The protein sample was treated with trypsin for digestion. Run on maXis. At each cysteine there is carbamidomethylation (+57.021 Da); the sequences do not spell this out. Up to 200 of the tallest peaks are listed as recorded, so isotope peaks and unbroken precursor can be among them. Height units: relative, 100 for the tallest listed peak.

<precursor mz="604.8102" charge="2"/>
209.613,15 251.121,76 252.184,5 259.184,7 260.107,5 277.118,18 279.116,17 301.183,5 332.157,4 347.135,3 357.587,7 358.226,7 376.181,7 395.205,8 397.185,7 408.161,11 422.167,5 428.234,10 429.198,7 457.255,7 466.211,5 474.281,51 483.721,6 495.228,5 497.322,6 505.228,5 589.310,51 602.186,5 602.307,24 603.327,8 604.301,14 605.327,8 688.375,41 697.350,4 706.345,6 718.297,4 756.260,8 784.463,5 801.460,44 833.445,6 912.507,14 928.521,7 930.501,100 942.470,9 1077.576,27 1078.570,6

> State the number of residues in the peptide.
9 residues in total.

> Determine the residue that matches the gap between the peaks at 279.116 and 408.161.
The residue matching the gap of 129.045 is glutamate (E), residue mass 129.043.

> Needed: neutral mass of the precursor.
1207.606 Da = 2 × (m/z − 1.00728).

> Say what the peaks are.
474.28 y3 | 589.31 y4 | 688.38 y5 | 801.46 y6 | 930.50 y7 | 1077.58 y8 | 279.12 b2 | 408.16 b3 | 457.26 y3-NH3 | 602.31 b5-H2O | 251.12 a2 | 277.12 internal FE | 1078.57 y8 M+1

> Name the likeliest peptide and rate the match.
MFELVDWLR
Reliability: firm
Runners-up: none in contention

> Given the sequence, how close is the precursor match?
Calc. m/z 604.8103, error -0.1 ppm.

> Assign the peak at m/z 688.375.
The ion y5 gives the peak at m/z 688.375; it corresponds to the last 5 residues (VDWLR), charge 1+.